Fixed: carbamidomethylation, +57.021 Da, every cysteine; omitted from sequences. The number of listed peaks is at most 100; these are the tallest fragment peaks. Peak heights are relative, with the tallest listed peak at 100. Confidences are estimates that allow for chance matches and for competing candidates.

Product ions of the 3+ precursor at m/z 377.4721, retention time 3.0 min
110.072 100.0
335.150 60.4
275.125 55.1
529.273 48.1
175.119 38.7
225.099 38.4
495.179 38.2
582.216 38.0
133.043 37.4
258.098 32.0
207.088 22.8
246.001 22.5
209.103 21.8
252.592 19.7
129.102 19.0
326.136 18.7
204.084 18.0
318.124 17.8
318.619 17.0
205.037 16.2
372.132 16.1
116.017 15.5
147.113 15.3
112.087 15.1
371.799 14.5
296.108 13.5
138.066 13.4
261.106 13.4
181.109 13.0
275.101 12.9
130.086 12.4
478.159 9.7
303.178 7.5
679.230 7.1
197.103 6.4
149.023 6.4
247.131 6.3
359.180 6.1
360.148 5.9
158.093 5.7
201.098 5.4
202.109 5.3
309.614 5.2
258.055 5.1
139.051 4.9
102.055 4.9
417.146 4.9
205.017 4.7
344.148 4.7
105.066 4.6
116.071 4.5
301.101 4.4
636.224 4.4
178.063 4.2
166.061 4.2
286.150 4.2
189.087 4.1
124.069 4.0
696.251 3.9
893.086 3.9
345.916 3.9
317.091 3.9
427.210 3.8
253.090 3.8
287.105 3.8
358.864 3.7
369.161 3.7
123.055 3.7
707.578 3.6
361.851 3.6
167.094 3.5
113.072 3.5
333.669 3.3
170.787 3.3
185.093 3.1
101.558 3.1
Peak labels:
y_1 +R 175.119
y_2 +C 335.150
y_3 +C 495.179
y_4 +S 582.216
y_5 +N 696.251
b_2 +HH 275.125
b_2++ 138.066
b_4++ +CN 275.101
b_5 +S 636.224
b_5++ 318.619
y_1-NH3 158.093
y_2-NH3 318.124
y_3-NH3 478.159
y_5-NH3 679.230
b_3-H2O 417.146
b_5-H2O++ 309.614
a_2 247.131
p-NH3+++ 371.799
immonium H 110.072
immonium R-NH3 112.087
immonium C(cam) 133.043
p-NH3+++ isotope 372.132
Best hit: HHCNSCCR
Chance of being right: 0.99
Could also be: none
Mods: only the fixed ones
Molecular formula: C40H63N19O14S3
Monoisotopic mass: 1129.3964 Da
Precursor mass error: -1.7 ppm
Explained intensity: 50%
Cleavages seen: 6 of 7
Order taken from the database: none

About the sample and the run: The analysed material came from Homo sapiens. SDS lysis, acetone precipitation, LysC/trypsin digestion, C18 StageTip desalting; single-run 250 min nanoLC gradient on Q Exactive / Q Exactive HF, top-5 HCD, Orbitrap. Conditions of this sample: material: cell line; strain: A2780CP70. The peptides come from proteins digested with trypsin. MS/MS fragmentation: HCD.